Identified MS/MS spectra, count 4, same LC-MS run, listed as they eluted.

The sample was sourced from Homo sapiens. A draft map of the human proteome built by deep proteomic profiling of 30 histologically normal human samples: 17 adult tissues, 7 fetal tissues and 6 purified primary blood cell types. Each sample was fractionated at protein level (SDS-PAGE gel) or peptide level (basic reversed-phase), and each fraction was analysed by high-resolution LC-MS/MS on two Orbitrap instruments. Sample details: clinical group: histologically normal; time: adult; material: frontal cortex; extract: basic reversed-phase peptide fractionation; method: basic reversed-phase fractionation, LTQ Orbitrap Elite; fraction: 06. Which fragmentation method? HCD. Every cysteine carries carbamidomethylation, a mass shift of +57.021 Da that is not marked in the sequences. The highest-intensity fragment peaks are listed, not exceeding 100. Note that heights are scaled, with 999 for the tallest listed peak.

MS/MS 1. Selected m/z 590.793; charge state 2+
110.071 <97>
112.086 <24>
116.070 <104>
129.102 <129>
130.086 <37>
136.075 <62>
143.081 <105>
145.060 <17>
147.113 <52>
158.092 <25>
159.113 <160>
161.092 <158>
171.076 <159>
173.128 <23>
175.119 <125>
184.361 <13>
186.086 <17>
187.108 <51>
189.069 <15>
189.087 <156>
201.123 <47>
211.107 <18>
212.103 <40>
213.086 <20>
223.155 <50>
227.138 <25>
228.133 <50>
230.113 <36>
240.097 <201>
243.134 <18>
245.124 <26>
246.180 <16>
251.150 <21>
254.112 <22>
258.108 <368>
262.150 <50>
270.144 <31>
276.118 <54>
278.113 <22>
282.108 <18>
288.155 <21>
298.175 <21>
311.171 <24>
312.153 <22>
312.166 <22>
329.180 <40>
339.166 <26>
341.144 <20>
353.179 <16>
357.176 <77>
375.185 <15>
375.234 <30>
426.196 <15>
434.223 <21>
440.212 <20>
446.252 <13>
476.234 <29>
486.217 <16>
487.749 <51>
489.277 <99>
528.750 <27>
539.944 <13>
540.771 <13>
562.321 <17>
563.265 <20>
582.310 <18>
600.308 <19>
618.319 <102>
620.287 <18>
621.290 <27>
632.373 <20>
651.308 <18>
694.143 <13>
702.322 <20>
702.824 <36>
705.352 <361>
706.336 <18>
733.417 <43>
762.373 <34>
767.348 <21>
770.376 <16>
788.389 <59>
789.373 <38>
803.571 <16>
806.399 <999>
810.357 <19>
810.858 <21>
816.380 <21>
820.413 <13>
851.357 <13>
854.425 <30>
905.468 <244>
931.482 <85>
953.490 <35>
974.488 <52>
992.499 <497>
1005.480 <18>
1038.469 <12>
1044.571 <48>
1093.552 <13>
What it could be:
* STSVTSENLSR - secure, 99%
Mods: none
Chemical formula: C46H81N15O21
Species: Homo sapiens
Fragment ions: 112.086 (imm(R-NH3)) | 158.092 (y1-NH3) | 159.113 (internal-SV-CO) | 161.092 (a2) | 171.076 (b2-H2O) | 173.128 (internal-VT-CO) | 175.119 (y1) | 187.108 (internal-SV) | 189.087 (b2) | 201.123 (internal-VT) | 228.133 (internal-NL) | 245.124 (y2-NH3) | 258.108 (b3-H2O) | 262.150 (y2) | 270.144 (internal-TSV-H2O) | 276.118 (b3) | 288.155 (internal-TSV) | 353.179 (y6²⁺) | 357.176 (b4-H2O) | 375.185 (b4) | 375.234 (y3) | 476.234 (b5) | 487.749 (y9-H2O²⁺) | 489.277 (y4) | 563.265 (b6) | 600.308 (y5-H2O) | 618.319 (y5) | 705.352 (y6) | 788.389 (y7-H2O) | 789.373 (y7-NH3) | 806.399 (y7) | 905.468 (y8) | 974.488 (y9-H2O) | 992.499 (y9) | 1093.552 (y10)

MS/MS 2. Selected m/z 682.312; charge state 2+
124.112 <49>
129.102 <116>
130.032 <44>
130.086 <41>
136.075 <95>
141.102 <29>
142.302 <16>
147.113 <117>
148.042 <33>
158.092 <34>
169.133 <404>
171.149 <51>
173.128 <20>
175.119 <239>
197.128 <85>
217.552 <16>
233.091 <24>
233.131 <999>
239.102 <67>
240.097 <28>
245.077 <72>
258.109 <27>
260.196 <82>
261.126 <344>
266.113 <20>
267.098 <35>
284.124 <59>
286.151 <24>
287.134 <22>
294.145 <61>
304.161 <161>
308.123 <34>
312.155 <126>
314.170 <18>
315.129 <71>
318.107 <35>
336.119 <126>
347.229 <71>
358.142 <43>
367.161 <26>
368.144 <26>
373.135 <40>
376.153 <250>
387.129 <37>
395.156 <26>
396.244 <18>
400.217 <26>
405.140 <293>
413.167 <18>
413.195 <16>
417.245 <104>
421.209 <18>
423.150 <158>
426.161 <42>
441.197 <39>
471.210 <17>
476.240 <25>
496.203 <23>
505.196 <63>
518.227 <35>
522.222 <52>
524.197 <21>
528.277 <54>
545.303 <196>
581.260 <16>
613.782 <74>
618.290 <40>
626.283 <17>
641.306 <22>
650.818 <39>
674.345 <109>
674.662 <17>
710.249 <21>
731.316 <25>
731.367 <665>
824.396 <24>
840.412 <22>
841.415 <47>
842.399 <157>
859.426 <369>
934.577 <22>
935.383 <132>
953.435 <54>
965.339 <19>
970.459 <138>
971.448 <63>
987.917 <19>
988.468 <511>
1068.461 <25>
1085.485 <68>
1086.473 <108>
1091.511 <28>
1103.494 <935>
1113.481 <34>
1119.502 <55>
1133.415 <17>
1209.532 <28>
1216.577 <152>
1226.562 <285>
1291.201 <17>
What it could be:
* M[Oxidation]LDEQGEQLER - secure, 99%
Mods: oxidation on M1
Chemical formula: C54H90N16O23S
Species: Homo sapiens
Fragment ions: 158.092 (y1-NH3) | 175.119 (y1) | 197.128 (b2-CH4SO) | 233.131 (a2) | 240.097 (internal-EQ-H2O) | 245.077 (internal-DE) | 258.109 (internal-EQ) | 261.126 (b2) | 286.151 (y2-H2O) | 287.134 (y2-NH3) | 304.161 (y2) | 312.155 (b3-CH4SO) | 315.129 (internal-EQG) | 358.142 (b3-H2O) | 373.135 (internal-DEQ) | 376.153 (b3) | 400.217 (y3-NH3) | 417.245 (y3) | 421.209 (y7-H2O²⁺) | 441.197 (b4-CH4SO) | 505.196 (b4) | 528.277 (y4-NH3) | 545.303 (y4) | 674.345 (y5) | 731.367 (y6) | 841.415 (y7-H2O) | 842.399 (y7-NH3) | 859.426 (y7) | 970.459 (y8-H2O) | 971.448 (y8-NH3) | 988.468 (y8) | 1085.485 (y9-H2O) | 1086.473 (y9-NH3) | 1103.494 (y9) | 1216.577 (y10)

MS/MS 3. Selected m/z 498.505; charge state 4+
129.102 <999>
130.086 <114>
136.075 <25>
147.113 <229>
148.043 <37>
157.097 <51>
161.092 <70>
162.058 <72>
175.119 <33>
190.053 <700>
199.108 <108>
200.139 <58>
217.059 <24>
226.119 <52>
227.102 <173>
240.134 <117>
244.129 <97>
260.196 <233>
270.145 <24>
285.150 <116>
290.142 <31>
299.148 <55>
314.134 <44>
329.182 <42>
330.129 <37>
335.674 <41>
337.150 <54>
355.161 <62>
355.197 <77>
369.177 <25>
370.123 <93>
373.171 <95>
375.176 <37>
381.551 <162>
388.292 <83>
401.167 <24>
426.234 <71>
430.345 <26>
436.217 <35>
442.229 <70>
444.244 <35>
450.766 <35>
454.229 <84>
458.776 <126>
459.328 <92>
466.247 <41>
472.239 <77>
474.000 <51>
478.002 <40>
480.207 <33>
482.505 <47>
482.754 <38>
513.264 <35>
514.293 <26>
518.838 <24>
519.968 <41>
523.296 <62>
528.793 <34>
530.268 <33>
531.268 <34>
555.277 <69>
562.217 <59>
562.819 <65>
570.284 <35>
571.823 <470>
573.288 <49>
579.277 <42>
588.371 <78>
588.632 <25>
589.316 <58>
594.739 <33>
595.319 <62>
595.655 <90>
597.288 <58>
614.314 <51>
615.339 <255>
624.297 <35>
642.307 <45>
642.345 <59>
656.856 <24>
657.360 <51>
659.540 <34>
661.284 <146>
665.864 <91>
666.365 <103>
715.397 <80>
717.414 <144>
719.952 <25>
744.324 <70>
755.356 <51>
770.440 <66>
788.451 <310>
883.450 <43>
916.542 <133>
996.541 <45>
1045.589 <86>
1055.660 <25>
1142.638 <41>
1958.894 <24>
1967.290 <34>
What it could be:
* [Acetyl]-M[Oxidation]EDKVTSPEKAEEAKLK - secure, 99%
Mods: acetylation on the N-terminus and oxidation on M1
Chemical formula: C84H143N21O32S
Species: Homo sapiens
Fragment ions: 129.102 (y1-H2O) | 130.086 (y1-NH3) | 147.113 (y1) | 162.058 (a1) | 190.053 (b1) | 199.108 (internal-PE-CO) | 200.139 (internal-KA) | 227.102 (internal-PE) | 244.129 (internal-DK) | 260.196 (y2) | 314.134 (internal-SPE) | 329.182 (internal-EKA) | 330.129 (internal-AEE) | 355.161 (internal-EDK-H2O) | 355.197 (internal-PEK) | 370.123 (b3-CH4SO) | 373.171 (internal-EDK) | 381.551 (y10³⁺) | 388.292 (y3) | 401.167 (internal-AEEA) | 426.234 (internal-PEKA) | 442.229 (internal-SPEK) | 444.244 (y12³⁺) | 458.776 (y8²⁺) | 459.328 (y4) | 472.239 (internal-EDKV) | 482.505 (precursor-CH4SO⁴⁺) | 482.754 (precursor-CH4SO⁴⁺ isotope) | 514.293 (y9-H2O²⁺) | 519.968 (y14³⁺) | 523.296 (y9²⁺) | 555.277 (internal-PEKAE) | 562.217 (b4) | 562.819 (y10-H2O²⁺) | 571.823 (y10²⁺) | 588.371 (y5) | 597.288 (b5-CH4SO) | 615.339 (y11²⁺) | 656.856 (y12-H2O²⁺) | 661.284 (b5) | 665.864 (y12²⁺) | 666.365 (y12²⁺ isotope) | 715.397 (y13²⁺) | 717.414 (y6) | 744.324 (b6-H2O) | 770.440 (y7-H2O) | 788.451 (y7) | 916.542 (y8) | 1045.589 (y9) | 1142.638 (y10)

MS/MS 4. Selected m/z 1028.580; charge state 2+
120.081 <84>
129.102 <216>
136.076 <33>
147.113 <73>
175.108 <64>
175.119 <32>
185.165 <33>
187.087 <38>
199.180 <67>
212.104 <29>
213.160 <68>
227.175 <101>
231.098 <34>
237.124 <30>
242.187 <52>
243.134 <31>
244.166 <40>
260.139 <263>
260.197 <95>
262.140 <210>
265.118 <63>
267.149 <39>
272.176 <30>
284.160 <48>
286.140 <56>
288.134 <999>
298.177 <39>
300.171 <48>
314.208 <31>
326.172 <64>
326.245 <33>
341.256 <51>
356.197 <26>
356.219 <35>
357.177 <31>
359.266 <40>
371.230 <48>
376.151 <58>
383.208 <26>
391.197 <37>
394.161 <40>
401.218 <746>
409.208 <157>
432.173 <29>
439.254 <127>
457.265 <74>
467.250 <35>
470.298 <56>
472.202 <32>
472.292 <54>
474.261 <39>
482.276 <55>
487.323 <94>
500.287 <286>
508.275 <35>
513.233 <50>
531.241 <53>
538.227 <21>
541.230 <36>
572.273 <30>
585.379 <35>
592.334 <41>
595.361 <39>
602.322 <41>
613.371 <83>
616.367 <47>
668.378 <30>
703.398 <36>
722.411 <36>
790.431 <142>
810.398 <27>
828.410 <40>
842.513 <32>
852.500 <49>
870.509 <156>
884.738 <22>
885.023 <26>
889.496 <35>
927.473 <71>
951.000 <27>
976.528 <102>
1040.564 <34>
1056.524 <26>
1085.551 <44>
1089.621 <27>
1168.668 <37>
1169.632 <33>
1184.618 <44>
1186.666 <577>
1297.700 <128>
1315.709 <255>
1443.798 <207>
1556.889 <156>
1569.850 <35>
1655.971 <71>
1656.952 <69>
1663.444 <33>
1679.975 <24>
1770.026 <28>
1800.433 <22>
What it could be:
* TWIVLKEPISVSSEQVLK - probable, 90%
Mods: none
Chemical formula: C95H158N22O28
Species: Homo sapiens
Fragment ions: 129.102 (y1-H2O) | 147.113 (y1) | 185.165 (internal-IV-CO) | 213.160 (internal-IV) | 242.187 (y2-H2O) | 260.139 (a2) | 260.197 (y2) | 272.176 (internal-WI-CO) | 288.134 (b2) | 298.177 (internal-PIS) | 300.171 (internal-WI) | 326.245 (internal-IVL) | 341.256 (y3-H2O) | 357.177 (internal-EQV) | 359.266 (y3) | 371.230 (internal-LKE) | 383.208 (b3-H2O) | 401.218 (b3) | 432.173 (internal-SSEQ) | 470.298 (y4-NH3) | 472.292 (a4) | 482.276 (b4-H2O) | 487.323 (y4) | 500.287 (b4) | 585.379 (a5) | 595.361 (b5-H2O) | 613.371 (b5) | 616.367 (y5) | 703.398 (y6) | 722.411 (y13²⁺) | 790.431 (y7) | 842.513 (a7) | 852.500 (b7-H2O) | 870.509 (b7) | 885.023 (y16²⁺) | 889.496 (y8) | 976.528 (y9) | 1089.621 (y10) | 1169.632 (y11-NH3) | 1186.666 (y11) | 1297.700 (y12-H2O) | 1315.709 (y12) | 1443.798 (y13) | 1556.889 (y14) | 1569.850 (b14) | 1655.971 (y15)